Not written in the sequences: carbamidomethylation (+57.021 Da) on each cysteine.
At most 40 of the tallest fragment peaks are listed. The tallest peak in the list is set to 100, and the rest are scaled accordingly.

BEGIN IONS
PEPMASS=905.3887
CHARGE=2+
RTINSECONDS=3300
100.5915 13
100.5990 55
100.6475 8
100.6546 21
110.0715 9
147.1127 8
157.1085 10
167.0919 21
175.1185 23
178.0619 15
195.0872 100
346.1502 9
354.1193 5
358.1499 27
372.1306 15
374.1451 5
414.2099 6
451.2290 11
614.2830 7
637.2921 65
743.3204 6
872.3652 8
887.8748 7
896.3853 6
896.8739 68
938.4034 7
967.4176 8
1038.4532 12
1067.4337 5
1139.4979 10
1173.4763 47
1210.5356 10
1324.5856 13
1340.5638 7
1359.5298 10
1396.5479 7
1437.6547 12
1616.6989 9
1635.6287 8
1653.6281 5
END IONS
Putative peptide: RQEAEEEWDGEFER
How sure: very strong
Formula: C76H108N22O30; Monoisotopic mass: 1808.7602 Da; Precursor mass error: +1.5 ppm; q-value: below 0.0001; Source protein: LysM domain-containing protein (AXG93_4448s1050, A0A176VD03); Position in protein: 1007-1020; Neutral mass: 1808.763 Da; Order not shown by the fragments: Q2-E3, A4-E5, W8-D9, G10-E11, F12-E13
Fragment ions: {"157.1085": "y1-H2O", "175.1185": "y1", "414.2099": "b3", "451.2290": "y3", "614.2830": "b5", "637.2921": "y5", "743.3204": "b6", "872.3652": "b7", "896.3853": "precursor-H2O 2+", "896.8739": "precursor-NH3 2+", "938.4034": "y7", "1067.4337": "y8", "1173.4763": "b9", "1359.5298": "b11", "1396.5479": "y11", "1635.6287": "b13", "1653.6281": "y13"}

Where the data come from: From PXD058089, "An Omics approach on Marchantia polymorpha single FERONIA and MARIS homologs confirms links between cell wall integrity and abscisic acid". The sample was prepared from Marchantia polymorpha. The sample: run type: fraction series; material: thallus with rhizoids; pooled conditions: Tak-1, Tak-2, Mpfer-1, Mpmri-1; extract: strong cation exchange fractionation; fraction: SCX fraction 8. Enzyme used for proteolysis: trypsin. Mass spectrometer: Q Exactive Plus. Fragmentation method: HCD.